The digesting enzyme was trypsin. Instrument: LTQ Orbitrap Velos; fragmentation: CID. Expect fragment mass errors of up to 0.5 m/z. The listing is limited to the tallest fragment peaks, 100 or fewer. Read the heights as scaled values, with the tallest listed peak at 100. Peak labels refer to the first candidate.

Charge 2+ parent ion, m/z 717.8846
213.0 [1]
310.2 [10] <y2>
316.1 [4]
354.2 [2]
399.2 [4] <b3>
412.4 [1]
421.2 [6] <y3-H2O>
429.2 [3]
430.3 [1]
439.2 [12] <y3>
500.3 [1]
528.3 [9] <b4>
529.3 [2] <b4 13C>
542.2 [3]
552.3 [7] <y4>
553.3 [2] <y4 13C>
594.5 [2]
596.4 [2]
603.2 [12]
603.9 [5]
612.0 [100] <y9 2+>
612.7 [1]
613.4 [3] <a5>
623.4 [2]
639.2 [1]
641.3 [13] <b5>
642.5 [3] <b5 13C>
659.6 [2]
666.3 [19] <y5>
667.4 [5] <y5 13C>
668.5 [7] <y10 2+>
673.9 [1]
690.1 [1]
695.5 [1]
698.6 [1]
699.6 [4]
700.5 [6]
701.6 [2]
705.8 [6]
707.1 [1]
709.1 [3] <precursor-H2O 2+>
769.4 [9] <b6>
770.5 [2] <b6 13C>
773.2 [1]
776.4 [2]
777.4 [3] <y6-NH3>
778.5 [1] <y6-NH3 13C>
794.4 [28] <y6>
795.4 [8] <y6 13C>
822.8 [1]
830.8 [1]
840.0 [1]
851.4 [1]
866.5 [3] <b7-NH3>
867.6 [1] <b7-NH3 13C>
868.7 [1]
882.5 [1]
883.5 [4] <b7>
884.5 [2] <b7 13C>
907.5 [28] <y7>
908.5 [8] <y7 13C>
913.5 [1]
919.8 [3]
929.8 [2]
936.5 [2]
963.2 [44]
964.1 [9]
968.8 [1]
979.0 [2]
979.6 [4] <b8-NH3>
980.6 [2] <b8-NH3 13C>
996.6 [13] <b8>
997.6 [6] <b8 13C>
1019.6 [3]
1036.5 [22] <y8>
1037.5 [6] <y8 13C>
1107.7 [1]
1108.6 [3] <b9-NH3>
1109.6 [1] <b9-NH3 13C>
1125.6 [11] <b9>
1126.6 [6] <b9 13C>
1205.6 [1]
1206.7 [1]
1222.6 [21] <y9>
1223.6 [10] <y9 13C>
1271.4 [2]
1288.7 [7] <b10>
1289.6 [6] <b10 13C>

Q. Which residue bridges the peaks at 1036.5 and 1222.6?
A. It works out to 186.1, which fits tryptophan (W) (residue mass 186.1).

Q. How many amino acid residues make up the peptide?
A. 11 residues long.

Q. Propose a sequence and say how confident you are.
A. VLWELQNLEYK
Reliability: 99%
Other candidates: n/a

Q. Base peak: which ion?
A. Ion y9 2+ is the peak at m/z 612.0: the last 9 residues (WELQNLEYK), charge 2+.